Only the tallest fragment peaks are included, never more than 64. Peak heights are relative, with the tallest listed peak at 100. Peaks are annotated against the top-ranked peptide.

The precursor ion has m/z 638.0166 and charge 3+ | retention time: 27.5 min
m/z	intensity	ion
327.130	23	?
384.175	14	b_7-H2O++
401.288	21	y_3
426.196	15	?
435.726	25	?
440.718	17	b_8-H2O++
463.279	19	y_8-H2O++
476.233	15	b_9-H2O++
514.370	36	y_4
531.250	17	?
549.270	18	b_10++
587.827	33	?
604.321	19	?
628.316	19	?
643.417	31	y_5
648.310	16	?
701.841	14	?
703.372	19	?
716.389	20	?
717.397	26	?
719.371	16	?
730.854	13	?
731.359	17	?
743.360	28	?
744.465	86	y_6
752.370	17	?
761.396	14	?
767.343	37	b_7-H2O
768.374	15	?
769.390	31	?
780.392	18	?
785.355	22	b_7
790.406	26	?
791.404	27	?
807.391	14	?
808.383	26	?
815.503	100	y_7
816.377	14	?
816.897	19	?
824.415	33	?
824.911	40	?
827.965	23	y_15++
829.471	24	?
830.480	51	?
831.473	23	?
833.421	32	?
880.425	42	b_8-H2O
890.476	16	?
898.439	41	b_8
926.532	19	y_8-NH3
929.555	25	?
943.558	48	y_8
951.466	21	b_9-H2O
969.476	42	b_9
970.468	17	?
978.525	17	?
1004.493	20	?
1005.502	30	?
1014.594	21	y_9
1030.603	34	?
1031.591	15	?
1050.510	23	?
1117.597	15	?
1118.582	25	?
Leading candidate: EQGRQEGLAQATEIILR [probable, 90%]
Modifications: none
Molecular formula: C80H138N26O28
Error: +5.5 ppm
Explained intensity: 41%
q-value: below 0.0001
Order taken from the database: E1-Q2, G3-G7, I15-R17

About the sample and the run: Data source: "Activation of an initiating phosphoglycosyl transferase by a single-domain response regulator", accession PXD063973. The material is from Myxococcus xanthus DK 1622. Experimental condition: strain: DK1622 background; material: cells. Protein digestion was performed with trypsin. Precursors were fragmented using HCD; instrument: Orbitrap Exploris 480.